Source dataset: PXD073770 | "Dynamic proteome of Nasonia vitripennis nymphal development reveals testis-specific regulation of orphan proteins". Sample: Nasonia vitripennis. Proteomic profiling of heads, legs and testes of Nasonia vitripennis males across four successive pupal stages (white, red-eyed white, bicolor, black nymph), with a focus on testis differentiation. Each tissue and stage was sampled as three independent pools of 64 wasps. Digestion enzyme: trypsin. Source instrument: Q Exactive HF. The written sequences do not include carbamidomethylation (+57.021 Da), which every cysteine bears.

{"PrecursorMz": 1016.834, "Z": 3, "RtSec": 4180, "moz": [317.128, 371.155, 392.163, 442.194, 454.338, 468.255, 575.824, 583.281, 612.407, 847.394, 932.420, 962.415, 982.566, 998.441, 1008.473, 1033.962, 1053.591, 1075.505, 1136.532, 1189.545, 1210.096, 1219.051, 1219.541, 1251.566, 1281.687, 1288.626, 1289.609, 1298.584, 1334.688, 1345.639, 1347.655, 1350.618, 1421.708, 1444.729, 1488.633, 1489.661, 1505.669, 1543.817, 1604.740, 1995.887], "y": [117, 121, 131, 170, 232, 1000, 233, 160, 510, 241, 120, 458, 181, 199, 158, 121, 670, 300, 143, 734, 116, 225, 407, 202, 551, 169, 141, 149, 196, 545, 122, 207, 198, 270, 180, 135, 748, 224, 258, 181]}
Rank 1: KVIISAPSADAPMYVCGVNLDTYDPSHK
Confidence: near certain
PTMs: only the fixed ones
Elemental formula: C134H210N34O43S2
Share of listed intensity explained: 77%
Bond coverage: 16 of 27
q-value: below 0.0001
Organism: Nasonia vitripennis
Residues whose order the peaks leave open: K1-I4, S5-A6, P7-D10, T22-Y23, P25-K28
Peaks accounted for: y4 at 468.255 | y5 at 583.281 | y7 at 847.394 | y8 at 962.415 | y9 at 1075.505 | y10 at 1189.545 | y11 at 1288.626 | y12 at 1345.639 | y13 at 1505.669 | y14 at 1604.740 | y17 at 1995.887 | y17^2 at 998.441 | y18^2 at 1033.962 | y22^2 at 1219.051 | b4 at 454.338 | b6 at 612.407 | b10 at 982.566 | b11 at 1053.591 | b12^2 at 575.824 | b13 at 1281.687 | b15 at 1543.817 | y13-NH3 at 1488.633 | internal VCG at 317.128 | internal PSAD at 371.155 | internal PMY at 392.163 | internal PSADA at 442.194